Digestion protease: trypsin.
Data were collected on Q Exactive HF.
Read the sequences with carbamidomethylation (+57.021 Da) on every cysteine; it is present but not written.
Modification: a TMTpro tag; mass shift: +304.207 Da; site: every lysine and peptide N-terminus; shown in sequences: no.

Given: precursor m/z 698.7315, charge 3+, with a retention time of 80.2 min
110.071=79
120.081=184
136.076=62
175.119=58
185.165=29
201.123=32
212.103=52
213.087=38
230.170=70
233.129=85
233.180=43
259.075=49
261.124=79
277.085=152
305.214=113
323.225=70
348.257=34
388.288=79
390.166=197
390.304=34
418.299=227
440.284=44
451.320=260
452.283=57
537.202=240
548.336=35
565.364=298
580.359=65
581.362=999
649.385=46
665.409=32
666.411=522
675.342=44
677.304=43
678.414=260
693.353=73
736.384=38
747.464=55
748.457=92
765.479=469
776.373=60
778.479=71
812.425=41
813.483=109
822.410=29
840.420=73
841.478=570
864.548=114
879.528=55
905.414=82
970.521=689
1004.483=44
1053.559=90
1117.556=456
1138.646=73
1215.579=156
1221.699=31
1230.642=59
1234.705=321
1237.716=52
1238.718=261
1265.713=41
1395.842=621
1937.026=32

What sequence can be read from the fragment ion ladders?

The neutral mass of the precursor (m/z 698.7315, 3+) is 2093.173 Da.

From the C-terminus, the y series, with water plus one proton (19.018) as its origin:
y1 451.320: +432.302 = K(+304.21)
y2 565.364: +114.044 = N
y3 666.411: +101.047 = T
y4 765.479: +99.068 = V
y5 864.548: +99.069 = V
What is left from the last y ion to MH+: 1229.63 = a gap, not read here

Take a proton (1.007) as the start and read the b series from the N-terminus:
b1 418.299: +417.292 = L/I with the terminal +304.21
b2 581.362: +163.063 = Y
b3 678.414: +97.052 = P
b4 841.478: +163.064 = Y
b5 970.521: +129.043 = E
b6 1117.556: +147.035 = M(+15.99)
b7 1230.642: +113.086 = L/I

Record: peptide IYPYEM(ox)LVVTNK, matched; mass 2093.173 Da, calculated. These steps cannot tell L from I.

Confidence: 99%
Explained peaks:
  451.320 y1
  565.364 y2
  666.411 y3
  765.479 y4
  864.548 y5
  418.299 b1
  581.362 b2
  678.414 b3
  841.478 b4
  970.521 b5
  1117.556 b6
  1230.642 b7
  548.336 y2-NH3
  649.385 y3-NH3
  747.464 y4-H2O
  748.457 y4-NH3
  1053.559 b6-CH4SO
  1265.713 b8-CH4SO
  390.304 a1
  813.483 a4
  201.123 int. VT
  233.129 int. YP-CO
  259.075 int. EM(ox)-H2O
  261.124 int. YP
  277.085 int. EM(ox)
  390.166 int. PYE
  537.202 int. PYEM(ox)
  136.076 Imm-Y
  305.214 tag ion